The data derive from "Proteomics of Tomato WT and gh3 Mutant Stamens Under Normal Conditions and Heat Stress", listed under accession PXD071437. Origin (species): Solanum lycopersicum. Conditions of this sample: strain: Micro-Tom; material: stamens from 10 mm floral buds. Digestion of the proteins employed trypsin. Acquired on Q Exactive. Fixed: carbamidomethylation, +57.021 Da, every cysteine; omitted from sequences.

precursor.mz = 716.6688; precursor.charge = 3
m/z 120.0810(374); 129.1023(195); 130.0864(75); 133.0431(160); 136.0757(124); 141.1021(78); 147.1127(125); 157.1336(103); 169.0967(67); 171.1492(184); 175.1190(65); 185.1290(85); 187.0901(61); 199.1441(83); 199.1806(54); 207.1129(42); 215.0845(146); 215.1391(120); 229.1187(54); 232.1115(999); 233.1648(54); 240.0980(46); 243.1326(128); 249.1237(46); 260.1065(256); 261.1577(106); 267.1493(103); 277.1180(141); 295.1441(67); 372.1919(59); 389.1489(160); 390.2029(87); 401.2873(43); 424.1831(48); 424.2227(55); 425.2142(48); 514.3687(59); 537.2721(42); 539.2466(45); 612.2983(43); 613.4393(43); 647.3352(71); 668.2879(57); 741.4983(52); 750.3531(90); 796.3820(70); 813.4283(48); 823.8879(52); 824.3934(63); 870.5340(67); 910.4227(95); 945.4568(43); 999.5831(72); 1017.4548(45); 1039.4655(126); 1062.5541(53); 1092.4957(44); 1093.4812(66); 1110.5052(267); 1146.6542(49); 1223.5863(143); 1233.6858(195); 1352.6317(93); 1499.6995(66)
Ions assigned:
147.1127,y1+
261.1577,y2+
424.2227,y3+
539.2466,y4+
668.2879,y5+
910.4227,y7+
1039.4655,y8+
1110.5052,y9+
1223.5863,y10+
612.2983,y10++
1499.6995,y12+
750.3531,y12++
823.8879,y13++
260.1065,b2+
389.1489,b3+
129.1023,y1-H2O+
130.0864,y1-NH3+
1092.4957,y9-H2O+
1093.4812,y9-NH3+
133.0431,a1+
232.1115,a2+
157.1336,internal IA-CO
185.1290,internal IA
215.1391,internal EL-CO
229.1187,internal VE
243.1326,internal EL
249.1237,internal FE-CO
267.1493,internal FF-CO
277.1180,internal FE
295.1441,internal FF
372.1919,internal ELF-H2O
390.2029,internal ELF
424.1831,internal FFE
537.2721,internal ELFF
120.0810,Imm-F
136.0757,Imm-Y
824.3934,y13++ isotope
Peptide: CVELFFEIAENKEDYNK (99%)
Calculated mass: 2146.9881 Da
Mass error: -1.7 ppm
Share of listed intensity explained: 72%
Backbone bonds with an ion: 13 of 16
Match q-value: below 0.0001
Organism: Solanum lycopersicum